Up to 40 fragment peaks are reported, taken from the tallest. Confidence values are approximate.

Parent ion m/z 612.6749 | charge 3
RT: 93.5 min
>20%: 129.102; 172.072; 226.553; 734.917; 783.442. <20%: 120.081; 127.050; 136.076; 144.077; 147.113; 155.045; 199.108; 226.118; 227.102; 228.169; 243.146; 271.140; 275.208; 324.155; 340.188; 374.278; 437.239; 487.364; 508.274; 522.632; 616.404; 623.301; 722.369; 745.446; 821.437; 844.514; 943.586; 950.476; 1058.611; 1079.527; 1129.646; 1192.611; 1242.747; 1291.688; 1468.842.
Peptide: GNVPPELADVVEEIVKK
Conf.: almost certain, 99%
Modifications: none | Theoretical neutral mass: 1835.0040 Da | Mass error: -0.6 ppm | Share of listed intensity explained: 80% | Backbone bonds with an ion: 14 of 16 | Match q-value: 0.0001 | Species: Fervidobacterium pennivorans
Identified fragments:
y1	147.113
y2	275.208
y3	374.278
y4	487.364
y5	616.404
y6	745.446
y7	844.514
y8	943.586
y9	1058.611
y10	1129.646
y11	1242.747
y13	1468.842
y13^2	734.917
y14^2	783.442
y14^3	522.632
b2	172.072
b3	271.140
y1-18	129.102
b2-17	155.045
a2	144.077
a3	243.146
internal-PE-28	199.108
internal-PE	227.102
internal-VK	228.169
internal-PPE	324.155
internal-PEL	340.188
internal-PPEL	437.239
internal-PPELA	508.274
internal-PPELAD	623.301

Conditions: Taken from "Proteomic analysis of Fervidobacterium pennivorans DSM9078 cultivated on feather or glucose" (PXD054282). Species of origin: Fervidobacterium pennivorans DSM 9078. The digest was prepared with trypsin. The instrument used was Orbitrap Exploris 480.